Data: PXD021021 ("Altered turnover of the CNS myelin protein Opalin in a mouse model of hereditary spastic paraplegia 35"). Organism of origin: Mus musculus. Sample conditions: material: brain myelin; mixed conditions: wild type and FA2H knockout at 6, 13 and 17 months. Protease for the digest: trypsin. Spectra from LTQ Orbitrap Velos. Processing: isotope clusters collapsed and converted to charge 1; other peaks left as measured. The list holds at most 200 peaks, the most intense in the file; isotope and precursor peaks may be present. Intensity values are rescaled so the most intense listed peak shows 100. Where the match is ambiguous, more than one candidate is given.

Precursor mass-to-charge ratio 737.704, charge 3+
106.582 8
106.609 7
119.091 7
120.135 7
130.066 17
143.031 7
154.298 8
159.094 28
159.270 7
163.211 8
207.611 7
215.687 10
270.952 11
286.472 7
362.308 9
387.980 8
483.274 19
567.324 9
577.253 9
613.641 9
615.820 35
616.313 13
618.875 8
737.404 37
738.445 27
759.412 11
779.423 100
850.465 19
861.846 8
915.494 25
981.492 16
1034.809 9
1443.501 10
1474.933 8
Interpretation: [+229.1629]-HAAYSVGWEMAPAGAPGPGR (confidence 90%)
Molecular formula: C96[13C]4H148N27[15N]O27S | Share of listed intensity explained: 48% | Measured neutral mass: 2210.090 Da | Stretches of unproven order: H1-S5, V6-G7, W8-E9, P12-A15, P16-R20
Fragment matches:
| m/z | ion |
|---|---|
| 159.094 | imm. W |
| 483.274 | y5 |
| 615.820 | b9 2+ |
| 759.412 | b5 |
| 779.423 | y9 |
| 850.465 | y10 |
| 915.494 | b7 |
| 981.492 | y11 |